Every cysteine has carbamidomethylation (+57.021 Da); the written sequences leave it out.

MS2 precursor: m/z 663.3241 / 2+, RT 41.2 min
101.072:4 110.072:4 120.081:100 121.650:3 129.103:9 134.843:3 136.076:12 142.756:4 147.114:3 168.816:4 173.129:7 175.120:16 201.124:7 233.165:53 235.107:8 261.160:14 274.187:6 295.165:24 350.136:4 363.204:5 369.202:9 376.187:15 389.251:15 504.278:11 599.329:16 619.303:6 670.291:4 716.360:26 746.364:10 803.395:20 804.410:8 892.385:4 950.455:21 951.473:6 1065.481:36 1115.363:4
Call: FLDFSPDDTLR
How sure: firm
Modifications: none
Calculated monoisotopic mass: 1324.6299 Da
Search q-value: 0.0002
Observed mass: 1324.634 Da
Order not shown by the fragments: F1-L2, T9-L10
Ions assigned:
- imm(F), 120.081
- y_1, 175.120
- a_2, 233.165
- int FS, 235.107
- b_2, 261.160
- int DFS, 350.136
- b_3, 376.187
- y_3, 389.251
- y_4, 504.278
- y_5, 619.303
- y_6, 716.360
- y_7, 803.395
- y_8, 950.455
- y_9, 1065.481

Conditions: The sample derives from Toxoplasma gondii RH. Conditions of this sample: strain: RH TIR1; material: tachyzoites grown in human foreskin fibroblasts; genotype: VMP1 auxin-inducible degron, HA-tagged; treatment: no auxin (IAA); time: 48 h post-infection; extract: anti-HA immunoprecipitate. Enzyme used for proteolysis: trypsin. Acquisition: HCD on Q Exactive HF.